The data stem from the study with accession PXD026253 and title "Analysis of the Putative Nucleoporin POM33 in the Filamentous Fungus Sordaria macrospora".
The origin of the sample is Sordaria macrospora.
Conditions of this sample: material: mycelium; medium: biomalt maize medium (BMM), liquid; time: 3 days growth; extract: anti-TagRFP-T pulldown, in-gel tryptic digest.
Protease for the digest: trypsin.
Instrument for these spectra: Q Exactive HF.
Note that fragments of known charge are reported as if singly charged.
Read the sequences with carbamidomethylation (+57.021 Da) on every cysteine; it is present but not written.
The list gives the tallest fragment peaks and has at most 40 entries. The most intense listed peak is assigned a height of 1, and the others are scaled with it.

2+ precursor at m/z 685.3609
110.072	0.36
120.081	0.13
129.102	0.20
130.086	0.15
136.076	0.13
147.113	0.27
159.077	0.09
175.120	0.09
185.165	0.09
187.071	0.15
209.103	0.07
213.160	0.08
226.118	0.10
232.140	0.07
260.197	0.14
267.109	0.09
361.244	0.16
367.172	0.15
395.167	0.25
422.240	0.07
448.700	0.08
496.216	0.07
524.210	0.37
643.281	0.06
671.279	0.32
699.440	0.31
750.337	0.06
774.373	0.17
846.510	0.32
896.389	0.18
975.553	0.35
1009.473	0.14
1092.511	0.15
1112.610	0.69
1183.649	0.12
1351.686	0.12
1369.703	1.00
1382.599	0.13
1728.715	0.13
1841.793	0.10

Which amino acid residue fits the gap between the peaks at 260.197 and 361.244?
The distance between the peaks is 101.047, which fits the residue mass of threonine (T), 101.048.

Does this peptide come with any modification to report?
No reportable modification.

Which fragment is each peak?
110.072	imm(H)
120.081	imm(F)
129.102	y1-H2O
130.086	y1-NH3
147.113	y1
159.077	a2
187.071	b2
209.103	int. AH
226.118	int. PQ
260.197	y2
267.109	int. HE
361.244	y3
367.172	a4
395.167	b4
448.700	b8^2
496.216	a5
524.210	b5
643.281	a6
671.279	b6
699.440	y6
846.510	y7
896.389	b8
975.553	y8
1009.473	b9
1092.511	b10-H2O
1112.610	y9
1183.649	y10
1369.703	precursor

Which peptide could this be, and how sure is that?
DAAHEFPQLTIK - secure

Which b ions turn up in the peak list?
b2, b4, b5, b6, b8 and b9.

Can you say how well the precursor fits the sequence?
By calculation the m/z is 685.3592, which means an error of +2.5 ppm.

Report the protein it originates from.
Mannose-1-phosphate guanyltransferase (SMACR_06963, A0A8S8ZJ48), residues 87 to 98.

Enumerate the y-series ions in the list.
y1, y2, y3, y6, y7, y8, y9 and y10.